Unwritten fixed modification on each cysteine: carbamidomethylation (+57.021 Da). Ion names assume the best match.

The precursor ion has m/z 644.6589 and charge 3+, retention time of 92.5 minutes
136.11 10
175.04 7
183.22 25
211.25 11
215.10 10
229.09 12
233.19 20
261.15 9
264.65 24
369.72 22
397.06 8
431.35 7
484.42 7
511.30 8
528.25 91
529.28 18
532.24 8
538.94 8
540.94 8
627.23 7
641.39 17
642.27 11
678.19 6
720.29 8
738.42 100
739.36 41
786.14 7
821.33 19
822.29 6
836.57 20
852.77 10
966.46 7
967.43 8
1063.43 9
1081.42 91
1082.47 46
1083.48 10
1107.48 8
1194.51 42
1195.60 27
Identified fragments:
175.04 → y1
431.35 → y3
528.25 → y4
264.65 → y4^2+
641.39 → y5
738.42 → y6
369.72 → y6^2+
786.14 → y13^2+
836.57 → y14^2+
261.15 → b2
1081.42 → b9
1194.51 → b10
511.30 → y4-NH3
720.29 → y6-H2O
1063.43 → b9-H2O
233.19 → a2
532.24 → b9-H2O^2+ or y9-H2O^2+
529.28 → y4 iso1
739.36 → y6 iso1
1082.47 → b9 iso1
1195.60 → b10 iso1
Putative IDs:
1. (ac)-AFTGREFDDLPLPQQR (confidence 0.85)
Matched intensity: 76%; Backbone bonds with an ion: 8 of 15; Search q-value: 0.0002; Species: Danio rerio; Measured neutral mass: 1930.955 Da; Order not shown by the fragments: A1-F2, G4-D9

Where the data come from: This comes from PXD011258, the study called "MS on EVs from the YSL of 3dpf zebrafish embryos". The biological material was derived from Danio rerio. Sample details: material: extracellular vesicles. enzyme=trypsin. The instrument was LTQ Orbitrap, and the fragmentation method was HCD. Low-resolution MS/MS; allow 0.5 m/z on fragment masses.